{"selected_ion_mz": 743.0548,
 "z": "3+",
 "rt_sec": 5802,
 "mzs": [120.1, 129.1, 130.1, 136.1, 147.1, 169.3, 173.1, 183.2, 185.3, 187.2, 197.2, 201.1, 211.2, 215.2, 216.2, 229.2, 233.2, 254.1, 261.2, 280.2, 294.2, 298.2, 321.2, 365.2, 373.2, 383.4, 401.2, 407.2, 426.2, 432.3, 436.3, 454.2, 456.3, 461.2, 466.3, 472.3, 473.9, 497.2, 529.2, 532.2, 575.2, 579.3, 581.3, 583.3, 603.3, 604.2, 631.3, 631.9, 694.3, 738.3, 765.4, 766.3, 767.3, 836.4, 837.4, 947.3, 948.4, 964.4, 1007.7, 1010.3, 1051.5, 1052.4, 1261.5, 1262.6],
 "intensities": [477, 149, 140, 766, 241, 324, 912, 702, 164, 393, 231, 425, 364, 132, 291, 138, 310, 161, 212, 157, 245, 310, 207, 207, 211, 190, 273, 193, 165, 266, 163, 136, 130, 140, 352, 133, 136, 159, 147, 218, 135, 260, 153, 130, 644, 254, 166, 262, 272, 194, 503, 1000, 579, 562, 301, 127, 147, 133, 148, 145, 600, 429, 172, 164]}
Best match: SLPVGFMAYPISQAADITAFK
Confidence: 0.99
Modifications: none
Elemental formula: C104H159N23O29S
Calculated monoisotopic mass: 2226.1395 Da
Intensity explained: 51%
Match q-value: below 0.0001
Observed mass: 2226.143 Da
Identified fragments: 147.1 = y1+, 294.2 = y2+, 365.2 = y3+, 183.2 = y3++, 466.3 = y4+, 579.3 = y5+, 694.3 = y6+, 765.4 = y7+, 383.4 = y7++, 836.4 = y8+, 964.4 = y9+, 1051.5 = y10+, 631.3 = y12++, 201.1 = b2+, 298.2 = b3+, 454.2 = b5+, 532.2 = b10++, 129.1 = y1-H2O+, 280.2 = b3-H2O+, 436.3 = b5-H2O+, 948.4 = b9-H2O+, 173.1 = a2+, 426.2 = a5+, 583.3 = b6-H2O+ or y11++, 120.1 = imm. F, 136.1 = imm. Y, 837.4 = y8+ isotope, 1052.4 = y10+ isotope

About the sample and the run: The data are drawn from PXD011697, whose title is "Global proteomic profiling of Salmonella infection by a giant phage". organism=Salmonella phage SPN3US. Protease for the digest: trypsin. Data acquired on Orbitrap Fusion Lumos. MS2 resolution: low (0.5 m/z tolerance).